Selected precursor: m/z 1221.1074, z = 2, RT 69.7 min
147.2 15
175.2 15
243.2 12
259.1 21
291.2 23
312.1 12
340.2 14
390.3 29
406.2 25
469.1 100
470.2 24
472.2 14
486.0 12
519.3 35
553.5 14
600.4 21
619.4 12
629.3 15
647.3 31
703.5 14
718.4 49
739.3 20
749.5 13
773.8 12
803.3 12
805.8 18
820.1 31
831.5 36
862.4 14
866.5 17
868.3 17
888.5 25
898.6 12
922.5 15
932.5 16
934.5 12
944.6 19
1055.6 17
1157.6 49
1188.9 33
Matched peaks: 147.2 = y1 +K; 291.2 = y3 +SG; 406.2 = y4 +D; 519.3 = y5 +L; 647.3 = y6 +Q; 718.4 = y7 +A; 831.5 = y8 +L; 944.6 = y9 +L; 820.1 = y15(2+); 888.5 = y16(2+) +H; 243.2 = b2 +LE; 390.3 = b3 +M(+15.99); 803.3 = b6 +YLH; 932.5 = b7 +E; 749.5 = b12(2+); 1055.6 = y10-NH3
Assignment: LEM(+15.99)YLHEAQTHQLLAQLDSGK
Probability: 0.99
Molecular formula: C106H169N29O35S; Monoisotopic mass: 2440.2057 Da; Mass error: -2.2 ppm

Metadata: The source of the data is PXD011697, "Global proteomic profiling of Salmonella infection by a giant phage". Experimental condition: organism: Salmonella enterica serovar Typhimurium; material: cells; medium: M9CA medium with glucose. Digestion of the proteins employed trypsin. Source instrument: Orbitrap Fusion Lumos. Fragment tolerance: 0.5 m/z.